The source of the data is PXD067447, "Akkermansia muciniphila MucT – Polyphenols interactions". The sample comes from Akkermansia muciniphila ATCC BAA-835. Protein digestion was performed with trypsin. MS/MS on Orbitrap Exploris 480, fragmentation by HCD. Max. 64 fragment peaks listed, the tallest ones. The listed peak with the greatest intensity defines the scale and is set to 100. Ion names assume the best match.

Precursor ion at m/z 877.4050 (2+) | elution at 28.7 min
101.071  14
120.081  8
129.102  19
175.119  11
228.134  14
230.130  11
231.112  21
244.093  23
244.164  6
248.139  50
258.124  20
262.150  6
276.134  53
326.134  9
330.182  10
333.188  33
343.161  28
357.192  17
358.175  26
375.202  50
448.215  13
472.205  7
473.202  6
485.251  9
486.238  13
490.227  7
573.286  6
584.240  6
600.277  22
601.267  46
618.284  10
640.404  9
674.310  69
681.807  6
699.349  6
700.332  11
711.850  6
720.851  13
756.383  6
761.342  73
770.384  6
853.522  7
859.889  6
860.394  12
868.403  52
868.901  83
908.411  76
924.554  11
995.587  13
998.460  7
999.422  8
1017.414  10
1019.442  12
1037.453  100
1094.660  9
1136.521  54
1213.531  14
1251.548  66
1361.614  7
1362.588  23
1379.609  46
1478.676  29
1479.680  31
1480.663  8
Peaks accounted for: a1 (101.071), imm. F (120.081), y1 (175.119), internal VQ (228.134), internal QD (244.093), a2 (248.139), b2-H2O (258.124), y2 (262.150), b2 (276.134), y3 (333.188), internal VQD (343.161), b3-H2O (357.192), b3-NH3 (358.175), b3 (375.202), y4 (448.215), internal QDVE (472.205), b4-H2O (485.251), b4-NH3 (486.238), internal FVQD (490.227), b5-H2O (600.277), b5-NH3 (601.267), b5 (618.284), y6 (674.310), b6-H2O (699.349), b6-NH3 (700.332), y7 (761.342), p-H2O++ (868.403), p-H2O++ M+1 (868.901), y8 (908.411), y9-H2O (1019.442), y9 (1037.453), y10 (1136.521), y11 (1251.548), y12-NH3 (1362.588), y12 (1379.609), y13 (1478.676), y13 M+1 (1479.680)
Peptide call: QFVQDVEFSPEDASR
ID confidence: 99%
Chemical formula: C76H112N20O28 | Calculated monoisotopic mass: 1752.7955 Da | Mass error: -0.0 ppm | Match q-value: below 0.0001 | Protein match: 2-isopropylmalate synthase (leuA, B2ULC1) | Measured neutral mass: 1752.795 Da | Residues the ladder does not order: Q1-F2, P10-E11